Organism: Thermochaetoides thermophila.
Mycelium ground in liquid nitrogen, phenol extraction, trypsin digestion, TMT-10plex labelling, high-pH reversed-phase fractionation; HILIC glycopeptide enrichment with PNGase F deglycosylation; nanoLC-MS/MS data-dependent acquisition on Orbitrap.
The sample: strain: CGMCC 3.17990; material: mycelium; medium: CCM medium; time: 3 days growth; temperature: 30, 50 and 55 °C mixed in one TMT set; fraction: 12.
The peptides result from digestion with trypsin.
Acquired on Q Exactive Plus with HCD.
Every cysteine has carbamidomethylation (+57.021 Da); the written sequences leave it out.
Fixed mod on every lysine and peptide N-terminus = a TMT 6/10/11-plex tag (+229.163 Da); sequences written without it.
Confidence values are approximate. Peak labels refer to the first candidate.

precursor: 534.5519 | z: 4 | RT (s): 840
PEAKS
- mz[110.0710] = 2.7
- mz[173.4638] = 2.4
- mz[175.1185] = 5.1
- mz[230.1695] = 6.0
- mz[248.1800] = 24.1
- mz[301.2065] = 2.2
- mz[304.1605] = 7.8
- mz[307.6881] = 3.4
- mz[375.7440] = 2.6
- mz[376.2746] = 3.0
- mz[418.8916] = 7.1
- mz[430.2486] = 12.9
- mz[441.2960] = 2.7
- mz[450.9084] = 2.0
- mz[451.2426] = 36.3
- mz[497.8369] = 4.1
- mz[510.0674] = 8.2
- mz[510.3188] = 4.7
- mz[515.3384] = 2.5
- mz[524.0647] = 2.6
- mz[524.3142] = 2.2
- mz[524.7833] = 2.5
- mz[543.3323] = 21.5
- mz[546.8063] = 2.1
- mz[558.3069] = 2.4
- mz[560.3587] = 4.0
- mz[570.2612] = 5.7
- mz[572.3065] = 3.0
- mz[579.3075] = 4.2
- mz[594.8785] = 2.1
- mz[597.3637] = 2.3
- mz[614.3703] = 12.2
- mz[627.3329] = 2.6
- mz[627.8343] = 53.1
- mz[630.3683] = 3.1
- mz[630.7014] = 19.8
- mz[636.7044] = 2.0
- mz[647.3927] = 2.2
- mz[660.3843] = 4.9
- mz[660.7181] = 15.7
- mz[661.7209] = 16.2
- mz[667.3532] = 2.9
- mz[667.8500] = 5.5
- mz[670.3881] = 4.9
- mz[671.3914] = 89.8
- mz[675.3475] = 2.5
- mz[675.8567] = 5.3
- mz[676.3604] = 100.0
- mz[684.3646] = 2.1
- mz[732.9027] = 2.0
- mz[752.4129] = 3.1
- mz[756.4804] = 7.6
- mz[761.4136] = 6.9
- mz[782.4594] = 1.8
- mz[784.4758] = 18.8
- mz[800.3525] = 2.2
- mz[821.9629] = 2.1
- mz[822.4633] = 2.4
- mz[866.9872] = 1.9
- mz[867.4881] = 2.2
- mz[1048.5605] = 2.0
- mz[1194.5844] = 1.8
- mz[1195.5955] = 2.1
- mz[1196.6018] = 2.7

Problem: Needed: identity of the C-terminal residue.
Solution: Arginine, written R.

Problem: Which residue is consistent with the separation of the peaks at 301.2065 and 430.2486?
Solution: Spacing 129.0421 -> glutamate (E), residue mass 129.0426.

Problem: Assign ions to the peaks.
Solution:
- 175.1185: y(1)
- 304.1605: y(2)
- 570.2612: y(4)
- 800.3525: y(6)
- 579.3075: y(7)^2
- 627.8343: y(8)^2
- 418.8916: y(8)^3
- 676.3604: y(9)^2
- 451.2426: y(9)^3
- 732.9027: y(10)^2
- 761.4136: y(11)^2
- 301.2065: b(1)
- 430.2486: b(2)
- 543.3323: b(3)
- 614.3703: b(4)
- 671.3914: b(5)
- 784.4758: b(6)
- 667.3532: y(9)-H2O^2
- 667.8500: y(9)-NH3^2
- 752.4129: y(11)-H2O^2
- 515.3384: a(3)
- 756.4804: a(6)
- 782.4594: int. PPKTE
- 822.4633: int. PKTEH
- 110.0710: H immonium
- 230.1695: whole tag

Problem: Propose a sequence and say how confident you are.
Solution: AELAGLPPKTEHEER
How sure: high, 99%

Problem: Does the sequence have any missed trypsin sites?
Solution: Missed cleavages: 1; C-terminal to K9.

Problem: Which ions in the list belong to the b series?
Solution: b1, b2, b3, b4, b5 and b6.

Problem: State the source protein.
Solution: Uncharacterized protein (CTHT_0055110, G0SBX2, Chaetomium thermophilum), residues 126 to 140.

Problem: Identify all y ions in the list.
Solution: y1, y2, y4, y6, y7, y8, y9, y10 and y11.